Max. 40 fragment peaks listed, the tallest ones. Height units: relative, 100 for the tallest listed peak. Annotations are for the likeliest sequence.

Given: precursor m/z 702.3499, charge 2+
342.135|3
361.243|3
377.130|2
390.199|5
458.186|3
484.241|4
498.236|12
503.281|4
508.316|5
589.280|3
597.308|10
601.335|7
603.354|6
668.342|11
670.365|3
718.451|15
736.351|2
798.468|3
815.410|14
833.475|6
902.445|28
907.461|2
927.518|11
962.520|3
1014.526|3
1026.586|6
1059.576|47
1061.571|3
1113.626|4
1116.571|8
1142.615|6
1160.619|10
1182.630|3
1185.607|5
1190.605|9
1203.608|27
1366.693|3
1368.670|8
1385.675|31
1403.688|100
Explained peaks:
y4: 498.236
y5: 597.308
y6: 668.342
y7: 815.410
y8: 902.445
y9: 1116.571
y10: 1203.608
b5: 589.280
b6: 736.351
y10-H2O: 1185.607
b4-H2O: 484.241
parent: 1403.688
Putative peptide: AESK(hib)SFAVGM(ox)FK (probable)
Modifications: hydroxyisobutyrylation on K4 and oxidation on M10
Calculated monoisotopic mass: 1402.6803 Da
Precursor mass error: +3.6 ppm
Cleavages seen: 7 of 11
Taxon: Mus musculus
Neutral mass: 1402.685 Da
Stretches of unproven order: A1-E2, G9-K12

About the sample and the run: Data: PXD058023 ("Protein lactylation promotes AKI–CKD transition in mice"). The sample derives from Mus musculus. Sample details: material: kidney. The peptides come from proteins digested with trypsin. What were the spectra measured on? timsTOF Pro. The software merged each recognised isotope cluster into one peak at charge 1.